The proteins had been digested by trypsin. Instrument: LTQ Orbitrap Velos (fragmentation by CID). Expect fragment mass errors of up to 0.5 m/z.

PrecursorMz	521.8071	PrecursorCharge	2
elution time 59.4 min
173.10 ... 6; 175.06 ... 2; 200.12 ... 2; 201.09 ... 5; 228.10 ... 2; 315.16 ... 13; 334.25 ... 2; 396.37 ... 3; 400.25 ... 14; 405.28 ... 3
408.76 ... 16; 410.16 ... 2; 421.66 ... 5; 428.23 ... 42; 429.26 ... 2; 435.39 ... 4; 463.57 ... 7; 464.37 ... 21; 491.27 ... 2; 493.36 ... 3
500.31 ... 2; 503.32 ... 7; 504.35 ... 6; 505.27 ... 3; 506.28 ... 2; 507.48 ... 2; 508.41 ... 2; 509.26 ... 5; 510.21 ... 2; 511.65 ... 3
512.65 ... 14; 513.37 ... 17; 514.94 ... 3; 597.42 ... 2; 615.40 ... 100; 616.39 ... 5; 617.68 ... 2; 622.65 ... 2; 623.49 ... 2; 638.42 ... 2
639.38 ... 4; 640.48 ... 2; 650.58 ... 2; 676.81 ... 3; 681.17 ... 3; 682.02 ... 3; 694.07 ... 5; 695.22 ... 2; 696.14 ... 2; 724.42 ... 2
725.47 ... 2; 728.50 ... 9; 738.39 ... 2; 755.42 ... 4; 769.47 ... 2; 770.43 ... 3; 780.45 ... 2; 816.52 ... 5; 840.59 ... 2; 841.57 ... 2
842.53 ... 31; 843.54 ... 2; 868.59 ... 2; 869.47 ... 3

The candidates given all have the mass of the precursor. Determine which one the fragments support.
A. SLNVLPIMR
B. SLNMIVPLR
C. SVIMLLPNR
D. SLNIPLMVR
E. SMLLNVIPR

D, which is SLNIPLMVR. The b and y ions that match come to 7 for A, 9 for B, 2 for C, 12 for D and 2 for E.

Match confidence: 0.99
Matched peaks: 173.10 a2, 175.06 y1, 201.09 b2, 315.16 b3, 400.25 a4, 405.28 y3, 410.16 b4-H2O, 428.23 b4, 429.26 b4 isotope, 512.65 precursor-H2O²⁺, 615.40 y5, 616.39 y5 isotope, 638.42 b6, 728.50 y6, 769.47 b7, 842.53 y7, 843.54 y7 isotope, 868.59 b8